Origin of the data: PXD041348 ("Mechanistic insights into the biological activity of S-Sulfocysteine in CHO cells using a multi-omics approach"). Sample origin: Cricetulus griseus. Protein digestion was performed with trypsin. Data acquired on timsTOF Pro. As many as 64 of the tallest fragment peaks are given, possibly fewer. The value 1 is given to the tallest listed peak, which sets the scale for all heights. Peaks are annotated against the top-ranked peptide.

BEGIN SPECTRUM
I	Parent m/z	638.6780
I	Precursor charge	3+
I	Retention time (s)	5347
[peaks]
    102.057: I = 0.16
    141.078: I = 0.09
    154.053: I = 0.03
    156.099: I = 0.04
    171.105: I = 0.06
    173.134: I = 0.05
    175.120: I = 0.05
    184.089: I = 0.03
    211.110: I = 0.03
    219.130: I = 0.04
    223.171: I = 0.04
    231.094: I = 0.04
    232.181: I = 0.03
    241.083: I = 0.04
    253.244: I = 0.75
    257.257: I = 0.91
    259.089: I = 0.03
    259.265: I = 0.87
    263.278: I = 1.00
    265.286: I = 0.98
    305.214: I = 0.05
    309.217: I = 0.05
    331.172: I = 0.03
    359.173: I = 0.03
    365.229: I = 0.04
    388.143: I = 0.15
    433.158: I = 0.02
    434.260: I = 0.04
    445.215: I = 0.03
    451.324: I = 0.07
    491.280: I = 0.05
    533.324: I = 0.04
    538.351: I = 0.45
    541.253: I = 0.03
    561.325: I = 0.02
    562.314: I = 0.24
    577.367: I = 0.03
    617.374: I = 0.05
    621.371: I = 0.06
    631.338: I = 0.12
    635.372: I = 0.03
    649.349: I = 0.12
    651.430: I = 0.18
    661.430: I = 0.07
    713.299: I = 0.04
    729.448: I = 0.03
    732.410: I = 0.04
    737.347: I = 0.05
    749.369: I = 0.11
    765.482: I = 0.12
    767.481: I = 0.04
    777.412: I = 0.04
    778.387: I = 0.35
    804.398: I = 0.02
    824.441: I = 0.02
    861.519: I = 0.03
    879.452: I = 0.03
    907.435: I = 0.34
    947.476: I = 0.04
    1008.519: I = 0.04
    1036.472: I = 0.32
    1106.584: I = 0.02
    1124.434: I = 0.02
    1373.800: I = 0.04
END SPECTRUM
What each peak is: 451.32 y1 +K(tmtpro); 538.35 y2 +S; 651.43 y3 +L; 765.48 y4 +N; 434.26 b1 +(tmtpro)-E; 491.28 b2 +G; 562.31 b3 +A; 649.35 b4 +S; 778.39 b5 +E; 907.44 b6 +E; 1036.47 b7 +E; 631.34 b4-H2O; 305.21 tag ion
Proposed peptides:
#1 (tmtpro)-EGASEEEINLSK(tmtpro) (prob. 0.99)
Modified residues: a TMTpro tag on the N-terminus and a TMTpro tag on K12; Molecular formula: C69[13C]14H138N16[15N]4O30; Share of listed intensity explained: 27%; Cleavages seen: 11 of 11; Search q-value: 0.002; Observed mass: 1913.012 Da